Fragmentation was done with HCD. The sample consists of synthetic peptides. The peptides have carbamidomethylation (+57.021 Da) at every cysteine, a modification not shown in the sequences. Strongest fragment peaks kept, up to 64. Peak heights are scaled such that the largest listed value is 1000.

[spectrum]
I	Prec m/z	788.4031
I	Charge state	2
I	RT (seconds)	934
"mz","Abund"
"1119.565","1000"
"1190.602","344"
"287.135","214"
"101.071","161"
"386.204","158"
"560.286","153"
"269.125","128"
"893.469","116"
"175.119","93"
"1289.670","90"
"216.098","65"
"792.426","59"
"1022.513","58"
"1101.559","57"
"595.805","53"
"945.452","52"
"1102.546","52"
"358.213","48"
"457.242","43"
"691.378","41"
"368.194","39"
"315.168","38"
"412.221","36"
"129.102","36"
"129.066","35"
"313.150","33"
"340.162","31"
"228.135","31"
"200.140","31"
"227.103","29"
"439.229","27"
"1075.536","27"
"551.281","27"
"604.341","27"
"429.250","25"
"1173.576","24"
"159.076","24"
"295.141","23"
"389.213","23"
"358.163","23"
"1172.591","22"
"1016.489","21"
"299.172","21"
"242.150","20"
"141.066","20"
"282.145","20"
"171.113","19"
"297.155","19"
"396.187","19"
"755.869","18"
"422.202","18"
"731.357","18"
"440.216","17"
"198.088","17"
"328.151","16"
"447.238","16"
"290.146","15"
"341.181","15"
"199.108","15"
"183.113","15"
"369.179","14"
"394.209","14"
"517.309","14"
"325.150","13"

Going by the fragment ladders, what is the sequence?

Precursor m/z = 788.4031, charge = 2+, neutral mass = 1574.792 Da.

y series, C-terminal end first, starting from the mass of water plus a proton (19.018):
y1 175.119: +156.101 = R
y2 290.146: +115.027 = D
y3 389.213: +99.067 = V
y4 517.309: +128.096 = K
y5 604.341: +87.032 = S
y6 691.378: +87.037 = S
y7 792.426: +101.048 = T
y8 893.469: +101.043 = T
y9 1022.513: +129.044 = E
y10 1119.565: +97.052 = P
y11 1190.602: +71.037 = A
y12 1289.670: +99.068 = V
Final y -> MH+: 286.13 = a gap (residues unknown)

The b ions, taken from the N-terminus, build up from a proton (1.007):
b2 159.076: +158.069 = a gap, perhaps A + S, or G + T
b3 287.135: +128.059 = Q
b4 386.204: +99.069 = V
b5 457.242: +71.038 = A

From these steps alone: [158.069 Da]QVAPETTSSKVDR.

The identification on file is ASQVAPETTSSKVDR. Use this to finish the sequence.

- AS: calculated 158.069, observed 158.069
The whole peptide comes to 1574.790 Da, against 1574.792 measured.

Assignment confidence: very strong, 99%
Marked peaks: 101.071 -> imm(Q); 141.066 -> b2-H2O; 159.076 -> b2; 171.113 -> internal-VA; 175.119 -> y1; 198.088 -> internal-SQ-H2O; 199.108 -> internal-PE-CO; 200.140 -> internal-QV-CO; 216.098 -> internal-SQ; 227.103 -> internal-PE; 228.135 -> internal-QV; 269.125 -> b3-H2O; 287.135 -> b3; 290.146 -> y2; 297.155 -> internal-SQV-H2O; 299.172 -> internal-QVA; 315.168 -> internal-SQV; 328.151 -> internal-PET; 368.194 -> b4-H2O; 369.179 -> b4-NH3; 386.204 -> b4; 389.213 -> y3; 439.229 -> b5-H2O; 440.216 -> b5-NH3; 447.238 -> y8++; 457.242 -> b5; 517.309 -> y4; 551.281 -> y10-H2O++; 560.286 -> y10++; 595.805 -> y11++; 604.341 -> y5; 691.378 -> y6; 792.426 -> y7; 893.469 -> y8; 1022.513 -> y9; 1101.559 -> y10-H2O; 1102.546 -> y10-NH3; 1119.565 -> y10; 1172.591 -> y11-H2O; 1173.576 -> y11-NH3; 1190.602 -> y11; 1289.670 -> y12